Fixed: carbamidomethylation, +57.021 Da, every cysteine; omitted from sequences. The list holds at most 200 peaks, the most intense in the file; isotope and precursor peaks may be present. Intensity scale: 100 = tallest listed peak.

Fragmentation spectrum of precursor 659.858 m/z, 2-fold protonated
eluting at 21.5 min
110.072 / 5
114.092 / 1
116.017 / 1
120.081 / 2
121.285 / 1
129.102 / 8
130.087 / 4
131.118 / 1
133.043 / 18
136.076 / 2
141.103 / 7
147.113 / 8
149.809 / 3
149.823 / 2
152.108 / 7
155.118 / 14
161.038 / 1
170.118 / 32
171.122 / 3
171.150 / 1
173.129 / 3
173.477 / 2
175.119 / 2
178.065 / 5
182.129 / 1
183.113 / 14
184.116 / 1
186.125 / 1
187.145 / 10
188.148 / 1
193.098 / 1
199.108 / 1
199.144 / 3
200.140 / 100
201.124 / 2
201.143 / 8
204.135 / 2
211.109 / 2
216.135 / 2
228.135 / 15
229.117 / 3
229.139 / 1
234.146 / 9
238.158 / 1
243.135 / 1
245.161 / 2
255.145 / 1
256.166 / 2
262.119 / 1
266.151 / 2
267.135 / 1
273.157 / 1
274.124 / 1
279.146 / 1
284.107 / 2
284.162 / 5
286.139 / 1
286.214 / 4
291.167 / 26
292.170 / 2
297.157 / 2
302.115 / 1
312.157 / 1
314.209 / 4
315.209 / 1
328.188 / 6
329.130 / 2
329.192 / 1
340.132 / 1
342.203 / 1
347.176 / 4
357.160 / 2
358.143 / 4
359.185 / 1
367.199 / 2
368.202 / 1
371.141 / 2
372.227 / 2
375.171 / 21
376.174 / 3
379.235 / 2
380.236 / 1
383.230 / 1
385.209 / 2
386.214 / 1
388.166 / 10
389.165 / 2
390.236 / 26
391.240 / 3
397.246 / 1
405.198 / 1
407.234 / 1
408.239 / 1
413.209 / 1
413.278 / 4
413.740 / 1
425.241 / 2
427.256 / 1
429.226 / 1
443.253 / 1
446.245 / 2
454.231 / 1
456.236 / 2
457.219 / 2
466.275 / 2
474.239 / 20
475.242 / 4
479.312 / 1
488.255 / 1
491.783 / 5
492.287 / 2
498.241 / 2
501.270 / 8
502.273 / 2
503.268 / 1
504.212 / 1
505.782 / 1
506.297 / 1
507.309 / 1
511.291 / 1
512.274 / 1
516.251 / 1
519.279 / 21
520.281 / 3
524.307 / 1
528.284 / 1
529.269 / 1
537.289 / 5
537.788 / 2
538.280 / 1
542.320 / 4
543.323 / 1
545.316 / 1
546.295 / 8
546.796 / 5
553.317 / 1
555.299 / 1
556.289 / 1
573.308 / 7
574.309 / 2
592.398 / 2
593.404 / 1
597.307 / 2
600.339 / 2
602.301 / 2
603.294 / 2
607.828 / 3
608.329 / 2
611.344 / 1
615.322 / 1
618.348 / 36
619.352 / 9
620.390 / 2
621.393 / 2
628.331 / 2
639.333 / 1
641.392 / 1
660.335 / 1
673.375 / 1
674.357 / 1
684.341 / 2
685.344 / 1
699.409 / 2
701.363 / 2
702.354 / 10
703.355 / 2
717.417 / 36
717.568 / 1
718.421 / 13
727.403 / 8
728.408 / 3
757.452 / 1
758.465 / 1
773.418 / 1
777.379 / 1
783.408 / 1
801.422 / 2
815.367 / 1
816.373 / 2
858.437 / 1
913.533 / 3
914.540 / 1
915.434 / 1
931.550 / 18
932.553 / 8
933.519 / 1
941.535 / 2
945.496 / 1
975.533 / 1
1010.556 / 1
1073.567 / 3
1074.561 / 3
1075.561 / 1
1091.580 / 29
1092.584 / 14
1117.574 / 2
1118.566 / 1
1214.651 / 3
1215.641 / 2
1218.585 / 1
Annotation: 147.113 y(1)+, 234.146 y(2)+, 291.167 y(3)+, 390.236 y(4)+, 519.279 y(5)+, 618.348 y(6)+, 717.417 y(7)+, 931.550 y(8)+, 466.275 y(8)++, 1091.580 y(9)+, 546.295 y(9)++, 228.135 b(2)+, 388.166 b(3)+, 602.301 b(4)+, 701.363 b(5)+, 129.102 y(1)-H2O+, 130.087 y(1)-NH3+, 216.135 y(2)-H2O+, 273.157 y(3)-H2O+, 372.227 y(4)-H2O+, 501.270 y(5)-H2O+, 600.339 y(6)-H2O+, 699.409 y(7)-H2O+, 913.533 y(8)-H2O+, 1073.567 y(9)-H2O+, 537.289 y(9)-H2O++, 211.109 b(2)-NH3+, 371.141 b(3)-NH3+, 684.341 b(5)-NH3+, 783.408 b(6)-NH3+, 456.236 b(7)-H2O++, 200.140 a(2)+, 673.375 a(5)+, 171.150 VV-CO internal, 199.144 VV internal, 201.124 VE-CO internal, 229.117 VE internal, 274.124 IC internal, 286.139 EVG internal, 286.214 K(hib)V-CO internal, 314.209 K(hib)V internal, 328.188 VVE internal, 347.176 CK(hib)-CO internal, 375.171 CK(hib) internal, 385.209 VEVG internal, 413.278 K(hib)VV internal, 427.256 VVEV internal, 474.239 CK(hib)V internal, 488.255 ICK(hib) internal, 542.320 K(hib)VVE internal, 573.308 CK(hib)VV internal, 133.043 imm C(cam), 201.143 a(2)+ iso1, 229.139 b(2)+ iso1, 292.170 y(3)+ iso1, 315.209 K(hib)V internal iso1, 329.192 VVE internal iso1, 376.174 CK(hib) internal iso1, 386.214 VEVG internal iso1, 389.165 b(3)+ iso1, 391.240 y(4)+ iso1, 475.242 CK(hib)V internal iso1, 502.273 y(5)-H2O+ iso1, 520.281 y(5)+ iso1, 537.788 y(9)-H2O++ iso1, 543.323 K(hib)VVE internal iso1, 546.796 y(9)++ iso1, 574.309 CK(hib)VV internal iso1, 619.352 y(6)+ iso1, 685.344 b(5)-NH3+ iso1, 718.421 y(7)+ iso1, 914.540 y(8)-H2O+ iso1, 932.553 y(8)+ iso1, 1092.584 y(9)+ iso1
Putative IDs: {"NICK(hib)VVEVGSK": "fairly confident, 90%"}
Elemental formula: C56H99N15O19S; Theoretical neutral mass: 1317.6962 Da; Share of listed intensity explained: 68%; Cleavages seen: 9 of 10; Protein match: Pyruvate kinase PKM (Pkm, P52480); Location: 163-173; Residues the ladder does not order: N1-I2

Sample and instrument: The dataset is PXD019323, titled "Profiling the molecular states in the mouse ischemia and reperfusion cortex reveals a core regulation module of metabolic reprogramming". Sample source (organism): Mus musculus. For digestion, trypsin was used. MS/MS on Q Exactive Plus, fragmentation by HCD.